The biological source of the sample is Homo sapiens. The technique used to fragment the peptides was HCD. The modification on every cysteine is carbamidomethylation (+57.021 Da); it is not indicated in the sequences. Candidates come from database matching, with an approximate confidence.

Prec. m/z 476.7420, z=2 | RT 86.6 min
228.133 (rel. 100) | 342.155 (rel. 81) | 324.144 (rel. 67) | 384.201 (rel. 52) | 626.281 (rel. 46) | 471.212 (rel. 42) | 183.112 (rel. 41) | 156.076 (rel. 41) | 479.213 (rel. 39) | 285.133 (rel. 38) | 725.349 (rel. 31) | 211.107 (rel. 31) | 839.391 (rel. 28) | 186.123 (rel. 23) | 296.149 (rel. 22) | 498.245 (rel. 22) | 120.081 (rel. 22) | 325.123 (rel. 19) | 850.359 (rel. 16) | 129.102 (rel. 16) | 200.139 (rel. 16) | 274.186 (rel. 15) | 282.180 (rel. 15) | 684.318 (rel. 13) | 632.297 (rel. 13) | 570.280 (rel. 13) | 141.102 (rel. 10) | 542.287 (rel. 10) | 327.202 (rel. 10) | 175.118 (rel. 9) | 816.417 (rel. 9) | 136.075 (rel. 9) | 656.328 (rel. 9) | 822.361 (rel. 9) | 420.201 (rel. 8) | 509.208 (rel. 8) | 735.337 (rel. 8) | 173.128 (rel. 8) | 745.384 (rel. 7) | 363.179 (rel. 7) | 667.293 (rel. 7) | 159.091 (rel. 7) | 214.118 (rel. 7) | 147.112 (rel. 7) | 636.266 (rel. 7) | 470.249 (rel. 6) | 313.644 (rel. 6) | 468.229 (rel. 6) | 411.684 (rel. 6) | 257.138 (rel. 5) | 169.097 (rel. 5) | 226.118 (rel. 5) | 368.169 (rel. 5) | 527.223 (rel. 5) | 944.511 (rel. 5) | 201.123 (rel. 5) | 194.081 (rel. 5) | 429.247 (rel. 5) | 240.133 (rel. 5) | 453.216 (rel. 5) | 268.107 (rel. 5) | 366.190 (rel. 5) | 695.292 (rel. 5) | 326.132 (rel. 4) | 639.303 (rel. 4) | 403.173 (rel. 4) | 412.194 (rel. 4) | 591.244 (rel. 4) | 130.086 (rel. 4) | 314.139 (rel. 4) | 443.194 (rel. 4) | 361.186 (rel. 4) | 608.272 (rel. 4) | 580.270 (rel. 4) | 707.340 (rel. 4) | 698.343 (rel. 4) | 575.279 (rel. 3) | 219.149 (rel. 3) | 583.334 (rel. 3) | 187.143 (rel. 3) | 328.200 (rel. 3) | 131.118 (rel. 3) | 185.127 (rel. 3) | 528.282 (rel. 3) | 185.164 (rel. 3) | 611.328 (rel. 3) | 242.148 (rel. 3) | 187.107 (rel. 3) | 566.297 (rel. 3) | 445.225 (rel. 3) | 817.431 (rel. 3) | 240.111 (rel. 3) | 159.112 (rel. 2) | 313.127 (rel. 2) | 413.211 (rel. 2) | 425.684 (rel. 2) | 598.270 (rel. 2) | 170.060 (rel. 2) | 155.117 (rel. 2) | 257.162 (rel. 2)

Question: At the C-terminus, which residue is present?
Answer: Histidine, written H.

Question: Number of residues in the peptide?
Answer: 7 residues long.

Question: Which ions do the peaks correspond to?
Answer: 156.076: y1 +H, 342.155: y2 +W, 479.213: y3 +H, 626.281: y4 +F, 313.644: y4 2+, 725.349: y5 +V, 363.179: y5 2+, 839.391: y6 +N, 420.201: y6 2+, 228.133: b2 +LN, 327.202: b3 +V, 611.328: b5 +FH, 324.144: y2-H2O, 608.272: y4-H2O, 822.361: y6-NH3, 411.684: y6-NH3 2+, 211.107: b2-NH3, 200.139: a2, 583.334: a5, 468.229: precursor-NH3 2+, 186.123: int. NV-CO, 214.118: int. NV, 257.138: int. FH-CO, 285.133: int. FH, 361.186: int. NVF, 384.201: int. VFH, 471.212: int. FHW, 498.245: int. NVFH, 570.280: int. VFHW, 120.081: immonium F, 159.091: immonium W

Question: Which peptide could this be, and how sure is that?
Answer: LNVFHWH, very high

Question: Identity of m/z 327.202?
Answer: The m/z 327.202 peak is b3, meaning the first 3 residues (LNV), charge 1+.